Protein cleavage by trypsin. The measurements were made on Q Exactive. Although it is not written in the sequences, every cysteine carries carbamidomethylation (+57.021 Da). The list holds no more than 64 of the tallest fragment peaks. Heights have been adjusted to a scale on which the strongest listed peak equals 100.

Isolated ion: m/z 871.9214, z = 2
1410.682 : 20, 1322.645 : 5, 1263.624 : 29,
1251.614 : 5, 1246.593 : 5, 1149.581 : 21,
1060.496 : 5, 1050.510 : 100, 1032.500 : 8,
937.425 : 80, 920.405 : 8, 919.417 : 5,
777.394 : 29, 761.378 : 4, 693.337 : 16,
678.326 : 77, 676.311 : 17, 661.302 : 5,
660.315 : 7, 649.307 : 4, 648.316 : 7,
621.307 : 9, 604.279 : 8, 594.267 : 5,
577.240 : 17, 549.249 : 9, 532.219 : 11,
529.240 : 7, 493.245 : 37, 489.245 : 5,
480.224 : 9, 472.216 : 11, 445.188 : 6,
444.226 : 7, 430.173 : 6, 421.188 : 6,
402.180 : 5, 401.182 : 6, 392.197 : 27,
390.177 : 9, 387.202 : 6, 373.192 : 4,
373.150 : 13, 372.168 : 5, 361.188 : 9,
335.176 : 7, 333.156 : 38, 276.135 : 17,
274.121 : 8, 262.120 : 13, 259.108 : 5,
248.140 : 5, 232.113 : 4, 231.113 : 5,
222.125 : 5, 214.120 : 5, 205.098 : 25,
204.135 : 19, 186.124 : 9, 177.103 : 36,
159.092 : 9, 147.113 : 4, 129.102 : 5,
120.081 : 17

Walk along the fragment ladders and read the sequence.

Precursor: m/z 871.9214; charge: 2+; neutral mass: 1741.828 Da.

y ladder (C-terminus first), start = water + proton (19.018):
y1 147.113: +128.095 = K
y2 204.135: +57.022 = G
y3 335.176: +131.041 = M
y4 392.197: +57.021 = G
y5 493.245: +101.048 = T
y6 621.307: +128.062 = Q
y7 678.326: +57.019 = G
y8 777.394: +99.068 = V
y9 937.425: +160.031 = C(+57.02)
y10 1050.510: +113.085 = L/I
y11 1149.581: +99.071 = V
y12 1263.624: +114.043 = N
y13 1410.682: +147.058 = F
Gap between the last y ion and the whole peptide (MH+): 332.15 = a gap that this step does not resolve

b ladder (N-terminus first), start = proton (1.007):
b2 205.098: +204.091 = a gap that may be F + G (this step gives no order)
b3 333.156: +128.058 = Q
b4 480.224: +147.068 = F
b5 594.267: +114.043 = N
b6 693.337: +99.070 = V

Result: [204.091]QFNVLCVGQTGMGK, incomplete where a mass is shown. Mass does not tell L from I, so L stands for either.

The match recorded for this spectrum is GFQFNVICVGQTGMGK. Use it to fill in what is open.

GF accounts for the 204.091 gap (calc. 204.090).
The peptide's calculated mass is 1741.828 Da.

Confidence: confident, 99%
Ions assigned:
mz,ion
120.081,immonium F
129.102,y1-H2O
147.113,y1
177.103,a2
186.124,y2-H2O
204.135,y2
205.098,b2
214.120,int NV
248.140,int FQ-CO
262.120,int FN
274.121,int IC
276.135,int FQ
333.156,b3
335.176,y3
361.188,int FNV
373.192,int VIC
390.177,int QFN
392.197,y4
445.188,int CVGQ
480.224,b4
489.245,int QFNV
493.245,y5
577.240,b5-NH3
594.267,b5
604.279,y6-NH3
621.307,y6
660.315,y7-H2O
661.302,y7-NH3
676.311,b6-NH3
678.326,y7
693.337,b6
777.394,y8
919.417,y9-H2O
920.405,y9-NH3
937.425,y9
1032.500,y10-H2O
1050.510,y10
1149.581,y11
1246.593,y12-NH3
1263.624,y12
1410.682,y13